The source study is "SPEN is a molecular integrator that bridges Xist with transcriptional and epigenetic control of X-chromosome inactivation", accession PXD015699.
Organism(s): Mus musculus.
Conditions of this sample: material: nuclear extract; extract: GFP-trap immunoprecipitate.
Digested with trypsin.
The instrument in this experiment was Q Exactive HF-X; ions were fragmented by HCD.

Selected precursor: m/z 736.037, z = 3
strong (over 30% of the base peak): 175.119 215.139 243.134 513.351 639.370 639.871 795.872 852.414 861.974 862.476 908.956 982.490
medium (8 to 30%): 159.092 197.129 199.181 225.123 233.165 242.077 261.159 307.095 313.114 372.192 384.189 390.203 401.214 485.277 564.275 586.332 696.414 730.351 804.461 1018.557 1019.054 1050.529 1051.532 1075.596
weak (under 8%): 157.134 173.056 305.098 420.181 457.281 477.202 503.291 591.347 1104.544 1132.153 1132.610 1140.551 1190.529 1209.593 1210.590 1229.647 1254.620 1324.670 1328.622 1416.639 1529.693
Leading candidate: ELFLIMNSYRDLFYPER
Posterior probability: 0.99
Formula: C103H152N24O28S | Intensity explained: 55% | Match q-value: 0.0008
Ions assigned:
175.119: y1
215.139: a2
225.123: b2-18
233.165: LF-28 internal
243.134: b2
261.159: LF internal
372.192: b3-18
384.189: y3-17
390.203: b3
401.214: y3
485.277: b4-18
503.291: b4
564.275: y4
730.351: y11(2+)
795.872: y12(2+)
852.414: y13(2+)
908.956: y14(2+)
982.490: y15(2+)
1328.622: y10-17